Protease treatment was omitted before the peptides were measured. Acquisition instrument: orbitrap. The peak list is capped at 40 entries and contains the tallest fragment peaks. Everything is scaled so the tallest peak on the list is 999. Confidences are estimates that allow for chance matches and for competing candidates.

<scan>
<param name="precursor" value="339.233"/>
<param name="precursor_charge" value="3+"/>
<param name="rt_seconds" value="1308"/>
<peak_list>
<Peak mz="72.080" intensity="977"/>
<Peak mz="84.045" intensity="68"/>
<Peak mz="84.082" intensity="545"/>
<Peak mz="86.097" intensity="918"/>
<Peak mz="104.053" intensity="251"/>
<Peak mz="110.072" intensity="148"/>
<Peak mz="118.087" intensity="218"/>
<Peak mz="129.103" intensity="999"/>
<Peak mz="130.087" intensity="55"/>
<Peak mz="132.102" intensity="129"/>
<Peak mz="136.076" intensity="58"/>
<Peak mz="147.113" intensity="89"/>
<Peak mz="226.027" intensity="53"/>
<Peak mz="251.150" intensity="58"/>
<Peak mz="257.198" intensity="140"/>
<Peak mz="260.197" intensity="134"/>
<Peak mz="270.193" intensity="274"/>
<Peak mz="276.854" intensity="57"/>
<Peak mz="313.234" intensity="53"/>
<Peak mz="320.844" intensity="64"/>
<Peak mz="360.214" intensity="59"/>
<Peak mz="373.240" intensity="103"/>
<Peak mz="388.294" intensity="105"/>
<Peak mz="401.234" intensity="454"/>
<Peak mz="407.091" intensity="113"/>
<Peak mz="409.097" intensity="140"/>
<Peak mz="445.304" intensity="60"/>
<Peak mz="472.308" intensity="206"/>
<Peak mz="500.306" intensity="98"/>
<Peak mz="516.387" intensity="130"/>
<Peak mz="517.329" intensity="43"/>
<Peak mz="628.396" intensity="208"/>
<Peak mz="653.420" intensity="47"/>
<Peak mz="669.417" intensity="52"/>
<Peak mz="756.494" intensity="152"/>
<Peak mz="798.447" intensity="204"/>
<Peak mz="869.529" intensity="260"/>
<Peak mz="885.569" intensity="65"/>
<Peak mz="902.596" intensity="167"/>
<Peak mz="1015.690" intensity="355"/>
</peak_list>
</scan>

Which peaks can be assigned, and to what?
132.102 = y1 | 260.197 = y2 | 388.294 = y3 | 516.387 = y4 | 270.193 = b2 | 401.234 = b3 | 500.306 = b4 | 628.396 = b5 | 756.494 = b6 | 373.240 = a3 | 472.308 = a4 | 257.198 = KK internal | 72.080 = V immonium | 84.082 = K-NH3 immonium | 86.097 = L/I immonium | 104.053 = M immonium

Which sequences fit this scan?
RLMVKKKL
Chance of being right: 99%

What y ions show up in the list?
y1, y2, y3 and y4.

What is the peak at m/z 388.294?
The ion y3 accounts for m/z 388.294: the last 3 residues (KKL), charge 1+.